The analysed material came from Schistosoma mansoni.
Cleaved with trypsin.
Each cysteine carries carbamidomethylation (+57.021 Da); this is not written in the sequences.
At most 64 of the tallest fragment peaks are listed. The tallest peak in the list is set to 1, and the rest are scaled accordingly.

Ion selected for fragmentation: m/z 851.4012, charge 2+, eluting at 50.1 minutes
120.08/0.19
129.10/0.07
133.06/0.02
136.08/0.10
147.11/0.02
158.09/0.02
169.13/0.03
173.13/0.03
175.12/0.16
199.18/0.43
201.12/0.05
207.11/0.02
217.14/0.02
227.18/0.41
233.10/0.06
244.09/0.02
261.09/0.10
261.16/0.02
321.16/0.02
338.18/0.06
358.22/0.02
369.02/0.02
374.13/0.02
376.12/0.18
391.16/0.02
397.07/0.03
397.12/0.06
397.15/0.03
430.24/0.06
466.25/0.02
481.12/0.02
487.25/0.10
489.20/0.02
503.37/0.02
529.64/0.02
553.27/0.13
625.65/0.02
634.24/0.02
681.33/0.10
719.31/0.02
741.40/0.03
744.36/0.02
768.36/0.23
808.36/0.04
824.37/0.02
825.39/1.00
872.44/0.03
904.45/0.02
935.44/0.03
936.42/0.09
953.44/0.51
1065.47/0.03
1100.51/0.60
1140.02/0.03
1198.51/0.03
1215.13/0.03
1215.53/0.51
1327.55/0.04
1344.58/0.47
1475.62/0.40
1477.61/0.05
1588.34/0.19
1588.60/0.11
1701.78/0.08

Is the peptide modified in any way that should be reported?
No modifications to list.

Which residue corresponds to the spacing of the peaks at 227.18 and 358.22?
Spacing 131.04 -> methionine (M), residue mass 131.04.

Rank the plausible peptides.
{"LLMEDFQGSQSQYR": "firm"}

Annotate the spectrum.
- F immonium, 120.08
- Y immonium, 136.08
- y1-NH3, 158.09
- y1, 175.12
- a2, 199.18
- b2, 227.18
- internal ME-CO, 233.10
- internal ME, 261.09
- y2-NH3, 321.16
- y2, 338.18
- b3, 358.22
- internal MED, 376.12
- internal DFQ, 391.16
- y3, 466.25
- internal LMED, 489.20
- y4, 553.27
- y5, 681.33
- y6, 768.36
- y7-NH3, 808.36
- y7, 825.39
- y8-H2O, 935.44
- y8-NH3, 936.42
- y8, 953.44
- y9, 1100.51
- y10-NH3, 1198.51
- y10, 1215.53
- y11-NH3, 1327.55
- y11, 1344.58
- y12, 1475.62
- precursor, 1701.78